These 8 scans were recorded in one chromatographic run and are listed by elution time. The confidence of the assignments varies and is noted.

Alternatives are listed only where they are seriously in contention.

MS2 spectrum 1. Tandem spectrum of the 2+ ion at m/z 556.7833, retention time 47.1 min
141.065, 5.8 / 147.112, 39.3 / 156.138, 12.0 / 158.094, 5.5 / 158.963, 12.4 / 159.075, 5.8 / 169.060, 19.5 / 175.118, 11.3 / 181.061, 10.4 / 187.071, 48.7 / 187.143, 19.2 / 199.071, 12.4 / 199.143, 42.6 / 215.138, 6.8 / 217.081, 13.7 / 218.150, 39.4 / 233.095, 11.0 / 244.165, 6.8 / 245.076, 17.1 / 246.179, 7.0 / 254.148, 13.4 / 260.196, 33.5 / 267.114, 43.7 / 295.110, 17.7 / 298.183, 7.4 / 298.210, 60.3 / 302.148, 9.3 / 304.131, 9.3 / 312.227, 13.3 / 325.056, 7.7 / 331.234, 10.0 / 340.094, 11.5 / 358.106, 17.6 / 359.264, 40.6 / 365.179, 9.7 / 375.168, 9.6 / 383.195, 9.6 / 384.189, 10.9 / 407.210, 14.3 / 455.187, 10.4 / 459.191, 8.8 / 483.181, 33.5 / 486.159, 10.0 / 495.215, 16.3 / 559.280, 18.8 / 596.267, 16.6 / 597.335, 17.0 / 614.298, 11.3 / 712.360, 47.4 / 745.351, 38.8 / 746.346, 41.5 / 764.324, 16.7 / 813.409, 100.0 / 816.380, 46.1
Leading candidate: EGLTDEHIAK [0.99]
Formula: C47H77N13O18
Precursor mass error: +1.0 ppm
From protein: Small ribosomal subunit protein uS13 (rpsM, Q6MJ33)
Annotated peaks: 147.112: y1; 218.150: y2; 331.234: y3; 597.335: y5; 712.360: y6; 813.409: y7; 407.210: y7^2+; 187.071: b2; 169.060: b2-18; 383.195: b4-18; 764.324: b7-18; 159.075: a2; 483.181: internal TDEH

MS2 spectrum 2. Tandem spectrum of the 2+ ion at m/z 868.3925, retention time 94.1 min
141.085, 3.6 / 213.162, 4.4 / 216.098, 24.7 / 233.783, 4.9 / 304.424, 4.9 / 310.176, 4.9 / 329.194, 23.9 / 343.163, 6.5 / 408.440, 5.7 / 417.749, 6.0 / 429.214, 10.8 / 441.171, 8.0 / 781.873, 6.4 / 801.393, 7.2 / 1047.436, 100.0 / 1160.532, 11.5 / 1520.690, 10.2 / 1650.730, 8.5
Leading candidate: SQSSSVIPFDDDE[+57.0215]PR [0.10]; SQSSSVIPFDDD[+57.0215]EPR [0.05]; SQSSSVIPFD[+57.0215]DDEPR [0.05]; SQSSSVIPFDD[+57.0215]DEPR [0.05]; something unlisted [0.75]
Annotated peaks, taking the likeliest candidate: 1047.436: y8; 1160.532: y9; 1520.690: y13; 216.098: b2; 213.162: internal VI

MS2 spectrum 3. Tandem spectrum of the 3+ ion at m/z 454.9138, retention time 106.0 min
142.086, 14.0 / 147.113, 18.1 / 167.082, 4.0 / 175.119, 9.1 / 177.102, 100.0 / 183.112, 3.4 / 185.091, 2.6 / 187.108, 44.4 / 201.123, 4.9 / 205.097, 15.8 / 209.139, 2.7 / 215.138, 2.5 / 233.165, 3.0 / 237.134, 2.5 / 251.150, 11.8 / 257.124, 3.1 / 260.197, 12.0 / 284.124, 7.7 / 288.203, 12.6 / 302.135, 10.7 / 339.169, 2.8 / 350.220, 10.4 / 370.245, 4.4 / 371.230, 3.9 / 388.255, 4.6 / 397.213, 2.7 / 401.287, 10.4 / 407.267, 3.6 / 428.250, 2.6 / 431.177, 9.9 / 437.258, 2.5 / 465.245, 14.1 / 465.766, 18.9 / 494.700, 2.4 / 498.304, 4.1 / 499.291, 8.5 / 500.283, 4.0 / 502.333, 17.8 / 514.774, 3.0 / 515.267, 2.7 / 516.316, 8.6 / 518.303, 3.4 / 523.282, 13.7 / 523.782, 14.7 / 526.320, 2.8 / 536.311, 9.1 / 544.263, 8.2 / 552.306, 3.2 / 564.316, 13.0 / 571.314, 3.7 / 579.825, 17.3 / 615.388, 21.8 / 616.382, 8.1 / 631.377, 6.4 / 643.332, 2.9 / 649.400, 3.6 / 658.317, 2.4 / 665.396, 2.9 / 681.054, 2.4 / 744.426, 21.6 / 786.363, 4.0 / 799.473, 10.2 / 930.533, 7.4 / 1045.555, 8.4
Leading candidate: GFLDK[+58.0055]EVQQLK [0.75]; something unlisted [0.25]
Annotated peaks: 147.113: y1; 260.197: y2; 388.255: y3; 516.316: y4; 615.388: y5; 744.426: y6; 930.533: y7; 465.766: y7^2+; 1045.555: y8; 523.282: y8^2+; 579.825: y9^2+; 205.097: b2; 370.245: y3-18; 371.230: y3-17; 498.304: y4-18; 499.291: y4-17; 514.774: y8-17^2+; 571.314: y9-17^2+; 177.102: a2; 257.124: internal QQ; 302.135: internal DK[+58.0055]; 431.177: internal DK[+58.0055]E; 544.263: internal LDK[+58.0055]E; 523.782: y8^2+ iso1

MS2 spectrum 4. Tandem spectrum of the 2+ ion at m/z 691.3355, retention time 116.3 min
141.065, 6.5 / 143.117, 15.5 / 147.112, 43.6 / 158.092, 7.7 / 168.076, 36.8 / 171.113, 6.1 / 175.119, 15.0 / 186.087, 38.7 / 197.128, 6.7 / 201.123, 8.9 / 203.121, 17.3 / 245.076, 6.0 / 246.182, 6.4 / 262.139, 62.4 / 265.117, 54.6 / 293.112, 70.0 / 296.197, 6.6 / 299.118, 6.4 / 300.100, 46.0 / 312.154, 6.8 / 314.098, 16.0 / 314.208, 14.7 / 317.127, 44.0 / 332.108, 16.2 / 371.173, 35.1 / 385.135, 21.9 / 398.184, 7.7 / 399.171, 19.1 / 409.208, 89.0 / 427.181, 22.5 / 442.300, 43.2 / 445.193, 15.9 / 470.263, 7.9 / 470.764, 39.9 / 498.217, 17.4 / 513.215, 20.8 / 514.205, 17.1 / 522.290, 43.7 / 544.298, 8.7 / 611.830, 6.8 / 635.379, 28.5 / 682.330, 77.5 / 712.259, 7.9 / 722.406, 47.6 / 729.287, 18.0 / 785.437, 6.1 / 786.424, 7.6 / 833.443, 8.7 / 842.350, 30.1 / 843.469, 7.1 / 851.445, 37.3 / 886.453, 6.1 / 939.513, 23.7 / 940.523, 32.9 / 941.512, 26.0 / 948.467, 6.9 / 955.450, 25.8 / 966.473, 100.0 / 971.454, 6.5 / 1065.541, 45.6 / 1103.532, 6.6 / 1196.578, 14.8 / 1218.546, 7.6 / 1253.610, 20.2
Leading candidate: QGMVDESLLFDK [0.99]
Formula: C60H96N14O21S
Precursor mass error: -2.2 ppm
From protein: Survival protein SurA (B9G79_00075, A0A1Z3NCZ6)
Annotated peaks: 147.112: y1; 262.139: y2; 409.208: y3; 522.290: y4; 635.379: y5; 722.406: y6; 851.445: y7; 966.473: y8; 1065.541: y9; 1196.578: y10; 1253.610: y11; 186.087: b2; 317.127: b3; 833.443: y7-18; 948.467: y8-18; 168.076: b2-18; 299.118: b3-18; 300.100: b3-17; 398.184: b4-18; 399.171: b4-17; 513.215: b5-18; 729.287: b7-18; 955.450: b9-18; 158.092: a2; 682.330: precursor-18^2+; 201.123: internal SL; 245.076: internal DE; 296.197: internal SLL-18; 314.098: internal DES-18; 314.208: internal SLL; 332.108: internal DES; 445.193: internal DESL

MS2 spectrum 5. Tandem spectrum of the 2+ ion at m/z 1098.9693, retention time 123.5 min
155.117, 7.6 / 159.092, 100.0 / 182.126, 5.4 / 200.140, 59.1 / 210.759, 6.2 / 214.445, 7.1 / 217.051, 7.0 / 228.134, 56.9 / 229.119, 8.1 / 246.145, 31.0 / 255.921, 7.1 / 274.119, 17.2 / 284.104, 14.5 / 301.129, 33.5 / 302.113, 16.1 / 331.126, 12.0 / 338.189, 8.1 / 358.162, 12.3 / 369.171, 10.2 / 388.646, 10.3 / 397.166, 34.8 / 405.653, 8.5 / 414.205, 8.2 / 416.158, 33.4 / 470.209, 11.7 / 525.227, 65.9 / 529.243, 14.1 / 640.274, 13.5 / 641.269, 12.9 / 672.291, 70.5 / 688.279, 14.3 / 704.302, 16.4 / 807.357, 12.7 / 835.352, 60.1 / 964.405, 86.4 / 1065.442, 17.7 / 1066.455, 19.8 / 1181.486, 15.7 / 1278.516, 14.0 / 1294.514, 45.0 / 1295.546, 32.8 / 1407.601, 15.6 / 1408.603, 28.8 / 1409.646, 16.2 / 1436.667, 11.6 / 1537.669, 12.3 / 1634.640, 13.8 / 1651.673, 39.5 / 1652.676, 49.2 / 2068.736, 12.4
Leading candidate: MAGHQFYETNN[+0.9840]IEDWNLN [0.55]; MAGHQFYETN[+0.9840]NIEDWNLN [0.40]
Annotated peaks, taking the likeliest candidate: 246.145: y2; 397.166: b4; 525.227: b5; 672.291: b6; 835.352: b7; 964.405: b8; 1065.442: b9; 1294.514: b11; 1407.601: b12; 704.302: b12^2+; 1651.673: b14; 228.134: y2-18; 229.119: y2-17; 529.243: y4-17; 1634.640: b14-17; 369.171: a4; 807.357: a7; 274.119: internal DW-28; 301.129: internal WN; 302.113: internal DW; 331.126: internal TNN[+0.9840]; 358.162: internal N[+0.9840]IE; 416.158: internal DWN; 159.092: W immonium; 1652.676: b14 iso1

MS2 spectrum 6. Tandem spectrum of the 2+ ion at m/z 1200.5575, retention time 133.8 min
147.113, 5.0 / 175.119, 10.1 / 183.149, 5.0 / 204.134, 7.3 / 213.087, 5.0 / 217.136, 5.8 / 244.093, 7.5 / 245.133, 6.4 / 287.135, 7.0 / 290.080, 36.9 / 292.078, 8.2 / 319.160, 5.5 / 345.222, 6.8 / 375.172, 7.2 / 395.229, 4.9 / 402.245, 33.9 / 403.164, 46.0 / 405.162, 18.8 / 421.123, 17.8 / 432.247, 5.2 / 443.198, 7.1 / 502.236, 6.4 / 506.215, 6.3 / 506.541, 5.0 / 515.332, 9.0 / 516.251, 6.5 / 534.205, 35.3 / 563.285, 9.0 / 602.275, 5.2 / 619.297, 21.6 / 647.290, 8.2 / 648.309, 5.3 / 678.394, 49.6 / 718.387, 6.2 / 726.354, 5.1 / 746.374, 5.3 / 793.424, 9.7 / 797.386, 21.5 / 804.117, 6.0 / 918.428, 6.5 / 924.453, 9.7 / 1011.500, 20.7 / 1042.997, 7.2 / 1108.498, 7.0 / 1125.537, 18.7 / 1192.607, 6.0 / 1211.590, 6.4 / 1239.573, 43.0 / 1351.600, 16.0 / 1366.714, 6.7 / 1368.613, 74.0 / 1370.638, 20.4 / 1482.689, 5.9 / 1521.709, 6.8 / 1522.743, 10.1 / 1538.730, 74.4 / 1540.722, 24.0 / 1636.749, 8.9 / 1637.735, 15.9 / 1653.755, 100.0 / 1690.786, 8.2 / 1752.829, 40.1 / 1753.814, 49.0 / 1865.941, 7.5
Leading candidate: LMC[+57.0215]ELVDGIENNSMDYLGGIR as its M+1 isotope [0.99]
Formula: C100H163N27O35S3
From protein: Transcriptional regulator (B9G79_12900, A0A1Z3NAA0)
Annotated peaks: 175.119: y1; 345.222: y3; 402.245: y4; 515.332: y5; 678.394: y6; 793.424: y7; 924.453: y8; 1011.500: y9; 1125.537: y10; 1239.573: y11; 1368.613: y12; 1538.730: y14; 1653.755: y15; 1752.829: y16; 1865.941: y17; 245.133: b2; 405.162: b3; 534.205: b4; 647.290: b5; 1108.498: y10-17; 1351.600: y12-17; 1521.709: y14-17; 1636.749: y15-17; 217.136: a2; 619.297: a5; 244.093: internal EN; 290.080: internal C[+57.0215]E; 292.078: internal MC[+57.0215]; 403.164: internal C[+57.0215]EL; 421.123: internal MC[+57.0215]E; 502.236: internal C[+57.0215]ELV

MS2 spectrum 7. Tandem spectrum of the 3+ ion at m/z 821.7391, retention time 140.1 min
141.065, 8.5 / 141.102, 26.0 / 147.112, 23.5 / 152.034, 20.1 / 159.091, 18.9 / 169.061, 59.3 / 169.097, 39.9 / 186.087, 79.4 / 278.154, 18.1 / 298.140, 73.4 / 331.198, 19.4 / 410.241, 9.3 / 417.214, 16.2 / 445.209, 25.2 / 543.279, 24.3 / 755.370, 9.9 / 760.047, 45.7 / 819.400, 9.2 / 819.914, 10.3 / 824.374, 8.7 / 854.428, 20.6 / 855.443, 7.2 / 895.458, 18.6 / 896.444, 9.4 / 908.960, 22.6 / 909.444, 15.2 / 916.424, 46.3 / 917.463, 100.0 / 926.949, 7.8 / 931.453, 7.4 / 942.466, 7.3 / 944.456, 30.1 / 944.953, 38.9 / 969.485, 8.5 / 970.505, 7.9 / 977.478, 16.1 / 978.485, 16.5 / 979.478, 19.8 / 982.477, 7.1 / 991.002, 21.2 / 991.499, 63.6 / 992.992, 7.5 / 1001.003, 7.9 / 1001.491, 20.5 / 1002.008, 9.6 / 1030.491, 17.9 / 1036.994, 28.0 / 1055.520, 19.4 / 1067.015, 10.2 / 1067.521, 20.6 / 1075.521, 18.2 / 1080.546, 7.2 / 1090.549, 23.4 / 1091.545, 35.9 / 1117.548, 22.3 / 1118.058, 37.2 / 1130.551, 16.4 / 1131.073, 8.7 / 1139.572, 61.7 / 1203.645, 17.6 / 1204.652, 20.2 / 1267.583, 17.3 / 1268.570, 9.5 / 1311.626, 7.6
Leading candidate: GQPAEFPVGGVIPGWTEALQLMK + a calcium ion in place of two protons (+37.947 Da) (site open) [0.30]; something unlisted [0.70]
Annotated peaks: 147.112: y1; 278.154: y2; 1311.626: y11; 819.400: y15^2+; 917.463: y17^2+; 991.002: y18^2+; 1055.520: y19^2+; 1139.572: y21^2+; 760.047: y21^3+; 186.087: b2; 908.960: y17-17^2+; 982.477: y18-17^2+; 1130.551: y21-18^2+; 1131.073: y21-17^2+; 169.061: b2-17; 298.140: internal PAE; 410.241: internal PVGGV; 445.209: internal PAEF; 159.091: W immonium

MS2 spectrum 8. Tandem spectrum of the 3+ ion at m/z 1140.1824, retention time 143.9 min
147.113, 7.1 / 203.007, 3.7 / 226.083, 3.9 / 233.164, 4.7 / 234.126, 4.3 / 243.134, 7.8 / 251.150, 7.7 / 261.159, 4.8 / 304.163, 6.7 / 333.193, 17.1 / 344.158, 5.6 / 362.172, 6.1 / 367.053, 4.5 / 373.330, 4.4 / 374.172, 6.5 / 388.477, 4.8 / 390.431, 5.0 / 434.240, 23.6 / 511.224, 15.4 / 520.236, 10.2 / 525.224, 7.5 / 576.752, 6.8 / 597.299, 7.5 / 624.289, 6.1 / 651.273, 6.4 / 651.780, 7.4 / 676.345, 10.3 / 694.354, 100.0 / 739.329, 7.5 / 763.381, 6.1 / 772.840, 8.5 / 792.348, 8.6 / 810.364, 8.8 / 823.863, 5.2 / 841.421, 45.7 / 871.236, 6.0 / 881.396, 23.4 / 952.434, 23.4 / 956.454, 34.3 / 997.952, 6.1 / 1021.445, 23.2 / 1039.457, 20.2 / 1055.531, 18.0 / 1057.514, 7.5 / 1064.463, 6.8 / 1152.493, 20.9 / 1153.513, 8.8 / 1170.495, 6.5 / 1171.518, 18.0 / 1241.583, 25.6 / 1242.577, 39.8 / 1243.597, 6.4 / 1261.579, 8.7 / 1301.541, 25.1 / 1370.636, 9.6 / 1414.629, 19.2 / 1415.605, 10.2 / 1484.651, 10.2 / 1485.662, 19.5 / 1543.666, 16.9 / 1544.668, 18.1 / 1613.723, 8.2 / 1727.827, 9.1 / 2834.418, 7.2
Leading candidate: IHNC[+57.0215]VDAAASMMLEFLENEGEVDFPYTWK as its M+2 isotope [0.98]
Formula: C152H222N36O48S3
From protein: Uncharacterized protein (Bd2087, Q6MLC5)
Annotated peaks: 147.113: y1; 333.193: y2; 434.240: y3; 597.299: y4; 694.354: y5; 841.421: y6; 956.454: y7; 1055.531: y8; 1241.583: y10; 1370.636: y11; 1484.651: y12; 1613.723: y13; 251.150: b2; 525.224: b4; 624.289: b5; 739.329: b6; 810.364: b7; 881.396: b8; 952.434: b9; 1039.457: b10; 520.236: b10^2+; 1170.495: b11; 1301.541: b12; 651.273: b12^2+; 1414.629: b13; 1543.666: b14; 676.345: y5-18; 792.348: b7-18; 1021.445: b10-18; 511.224: b10-18^2+; 1152.493: b11-18; 576.752: b11-18^2+; 233.164: internal FL-28; 243.134: internal LE; 261.159: internal FL; 362.172: internal VDF; 374.172: internal MLE; 651.780: b12^2+ iso1; 1242.577: y10 iso1; 1485.662: y12 iso1; 1544.668: b14 iso1

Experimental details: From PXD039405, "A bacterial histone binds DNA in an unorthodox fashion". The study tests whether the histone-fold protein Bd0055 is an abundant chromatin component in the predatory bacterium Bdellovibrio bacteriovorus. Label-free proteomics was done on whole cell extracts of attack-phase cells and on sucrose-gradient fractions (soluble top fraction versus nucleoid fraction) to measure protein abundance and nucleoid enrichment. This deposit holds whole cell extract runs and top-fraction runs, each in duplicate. Recorded for this sample: organism: Bdellovibrio bacteriovorus; material: cells; extract: whole cell extract; method: Q Exactive, HCD, 120 min gradient. Proteins were proteolysed with trypsin. Frag. method: HCD.